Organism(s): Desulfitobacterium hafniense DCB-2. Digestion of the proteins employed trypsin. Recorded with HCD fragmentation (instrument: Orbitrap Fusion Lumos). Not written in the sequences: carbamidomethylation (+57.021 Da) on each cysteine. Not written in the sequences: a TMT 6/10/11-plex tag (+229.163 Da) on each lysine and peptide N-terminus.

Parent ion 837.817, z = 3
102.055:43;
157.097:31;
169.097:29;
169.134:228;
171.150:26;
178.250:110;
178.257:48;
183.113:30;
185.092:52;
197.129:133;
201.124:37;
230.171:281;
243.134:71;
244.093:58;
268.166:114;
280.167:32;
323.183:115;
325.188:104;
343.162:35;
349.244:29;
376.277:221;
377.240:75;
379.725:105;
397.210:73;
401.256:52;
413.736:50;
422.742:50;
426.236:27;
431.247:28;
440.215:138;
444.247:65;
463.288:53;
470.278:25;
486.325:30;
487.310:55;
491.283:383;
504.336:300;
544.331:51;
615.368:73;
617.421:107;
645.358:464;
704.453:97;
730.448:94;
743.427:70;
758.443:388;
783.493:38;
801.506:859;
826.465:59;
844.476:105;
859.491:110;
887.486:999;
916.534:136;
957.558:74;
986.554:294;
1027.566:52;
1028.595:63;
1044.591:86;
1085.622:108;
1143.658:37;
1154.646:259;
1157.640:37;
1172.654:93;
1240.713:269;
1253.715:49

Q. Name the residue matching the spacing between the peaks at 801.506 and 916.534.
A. Delta = 115.028; match: aspartate (D) (residue mass 115.027).

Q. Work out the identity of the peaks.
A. y1 = 376.277 | y2 = 504.336 | y3 = 617.421 | y4 = 704.453 | y5 = 801.506 | y5++ = 401.256 | y6 = 916.534 | y7 = 1044.591 | y8 = 1143.658 | y9 = 1240.713 | b1 = 377.240 | b2 = 491.283 | b4 = 645.358 | b5 = 758.443 | b6 = 887.486 | b7 = 986.554 | b8 = 1085.622 | b9 = 1172.654 | y2-H2O = 486.325 | y2-NH3 = 487.310 | y5-H2O = 783.493 | y7-NH3 = 1027.566 | b9-H2O = 1154.646 | b10-H2O = 1253.715 | a1 = 349.244 | a2 = 463.288 | a5 = 730.448 | a6 = 859.491 | int(PS-CO) = 157.097 | int(VP-CO) = 169.134 | int(SI-H2O) = 183.113 | int(PS) = 185.092 | int(VP) = 197.129 | int(SI) = 201.124 | int(LE) = 243.134 | int(QD) = 244.093 | int(PGL) = 268.166 | int(PVQ) = 325.188 | int(VQD) = 343.162 | int(PGLE) = 397.210 | int(PSIQ) = 426.236 | int(PVQD) = 440.215 | imm. E = 102.055 | intact tag = 230.171

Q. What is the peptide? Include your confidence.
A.
#1 FNPGLEVVSVPVQDPSIQK: 99%

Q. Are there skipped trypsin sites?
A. No.

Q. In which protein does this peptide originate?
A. Peptidoglycan-binding LysM (Dhaf_2273, B8FSU3), residues 191 to 209.